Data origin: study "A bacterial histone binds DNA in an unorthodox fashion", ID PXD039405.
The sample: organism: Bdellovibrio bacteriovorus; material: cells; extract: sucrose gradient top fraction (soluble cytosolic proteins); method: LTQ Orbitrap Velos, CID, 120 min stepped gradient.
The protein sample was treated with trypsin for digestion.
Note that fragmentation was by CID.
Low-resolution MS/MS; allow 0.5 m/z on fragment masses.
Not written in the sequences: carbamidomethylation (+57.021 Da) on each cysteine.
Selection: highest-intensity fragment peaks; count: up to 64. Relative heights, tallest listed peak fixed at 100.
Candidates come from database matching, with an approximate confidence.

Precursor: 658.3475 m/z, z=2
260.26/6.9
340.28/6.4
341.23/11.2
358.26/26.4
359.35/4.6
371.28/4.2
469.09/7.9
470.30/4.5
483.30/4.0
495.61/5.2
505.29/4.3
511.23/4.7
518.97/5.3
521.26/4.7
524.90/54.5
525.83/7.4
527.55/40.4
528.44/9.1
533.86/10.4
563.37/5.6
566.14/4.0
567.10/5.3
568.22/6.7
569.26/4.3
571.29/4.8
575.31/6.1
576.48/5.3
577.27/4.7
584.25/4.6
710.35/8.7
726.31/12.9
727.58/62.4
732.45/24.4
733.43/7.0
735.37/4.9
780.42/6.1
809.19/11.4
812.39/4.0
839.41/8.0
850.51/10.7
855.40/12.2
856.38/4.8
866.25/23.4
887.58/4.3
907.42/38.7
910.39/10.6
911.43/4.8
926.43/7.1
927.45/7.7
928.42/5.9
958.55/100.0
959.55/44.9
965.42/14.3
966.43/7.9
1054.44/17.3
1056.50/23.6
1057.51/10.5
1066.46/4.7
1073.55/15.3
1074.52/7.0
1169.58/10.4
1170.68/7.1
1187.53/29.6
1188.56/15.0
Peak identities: 260.26 [y2] | 340.28 [b3-H2O] | 341.23 [b3-NH3 or b6++] | 358.26 [b3] | 359.35 [b3 isotope] | 371.28 [y3-H2O] | 584.25 [b5] | 732.45 [y6] | 733.43 [y6 isotope] | 780.42 [b7] | 910.39 [b8-NH3] | 911.43 [b8-NH3 isotope] | 927.45 [b8] | 958.55 [y8] | 959.55 [y8 isotope] | 1056.50 [b9] | 1057.51 [b9 isotope] | 1073.55 [y9] | 1074.52 [y9 isotope] | 1169.58 [b10] | 1170.68 [b10 isotope] | 1187.53 [y10] | 1188.56 [y10 isotope]
Candidate peptides:
1. KNDPEPVFEIK, 0.99
Modifications: none
Calculated mass: 1314.6820 Da
Cleavages seen: 8 of 10
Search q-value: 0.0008
Taxon: Bdellovibrio bacteriovorus
Residues whose order the peaks leave open: P4-E5, P6-V7